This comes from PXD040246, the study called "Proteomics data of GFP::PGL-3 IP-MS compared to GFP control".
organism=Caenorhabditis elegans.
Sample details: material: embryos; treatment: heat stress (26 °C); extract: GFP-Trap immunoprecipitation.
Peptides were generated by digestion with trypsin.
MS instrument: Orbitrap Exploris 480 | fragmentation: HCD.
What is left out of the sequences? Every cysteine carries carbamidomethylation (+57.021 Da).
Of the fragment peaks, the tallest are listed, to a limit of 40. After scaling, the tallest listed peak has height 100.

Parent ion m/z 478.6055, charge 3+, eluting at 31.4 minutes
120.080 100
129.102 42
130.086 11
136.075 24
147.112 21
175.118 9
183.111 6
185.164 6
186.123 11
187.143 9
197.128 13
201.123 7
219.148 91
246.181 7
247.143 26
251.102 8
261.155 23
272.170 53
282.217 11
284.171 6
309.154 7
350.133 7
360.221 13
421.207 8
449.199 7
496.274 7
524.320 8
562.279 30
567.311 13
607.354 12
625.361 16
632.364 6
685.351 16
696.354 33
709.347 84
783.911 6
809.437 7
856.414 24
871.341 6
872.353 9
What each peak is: {"y1-H2O": 129.102, "y1-NH3": 130.086, "imm Y": 136.075, "y1": 147.112, "b2": 186.123, "y2": 246.181, "internal ASYV": 421.207, "y4": 496.274, "b6": 524.320, "y5": 567.311, "b7-H2O": 607.354, "b7": 625.361, "y6": 696.354, "y7": 809.437}
Call: GKLPGATIEASYVK (almost certain, 99%)
Theoretical neutral mass: 1432.7926 Da
Error: +1.5 ppm
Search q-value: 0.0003
Taxon: Caenorhabditis elegans